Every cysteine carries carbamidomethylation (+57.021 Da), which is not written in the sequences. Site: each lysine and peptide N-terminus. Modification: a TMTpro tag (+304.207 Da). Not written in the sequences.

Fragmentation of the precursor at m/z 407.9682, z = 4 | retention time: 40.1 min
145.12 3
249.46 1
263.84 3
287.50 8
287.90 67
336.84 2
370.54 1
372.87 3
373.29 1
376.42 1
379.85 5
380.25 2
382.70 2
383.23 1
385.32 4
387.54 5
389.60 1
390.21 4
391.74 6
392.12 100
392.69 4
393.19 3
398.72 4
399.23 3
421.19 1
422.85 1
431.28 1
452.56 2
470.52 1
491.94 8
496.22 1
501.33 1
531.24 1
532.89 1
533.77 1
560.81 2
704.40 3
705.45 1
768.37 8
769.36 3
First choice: RREDFEAM(ox)VR
Assignment confidence: 90%
Chemical formula: C62[13C]7H114N20[15N]2O21S
Theoretical neutral mass: 1627.8425 Da
Error: +0.7 ppm
Backbone bonds with an ion: 1 of 9
Organism: Streptomyces formicae
Observed mass: 1627.844 Da
Matched peaks: y6 at 768.37; y6+i at 769.36

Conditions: The material is from Streptomyces formicae. Experimental condition: material: whole-cell biomass; medium: SFM agar; time: 5 days growth. Digestion protease: trypsin. How were the spectra acquired? On Orbitrap Eclipse, using CID. Expect fragment mass errors of up to 0.5 m/z.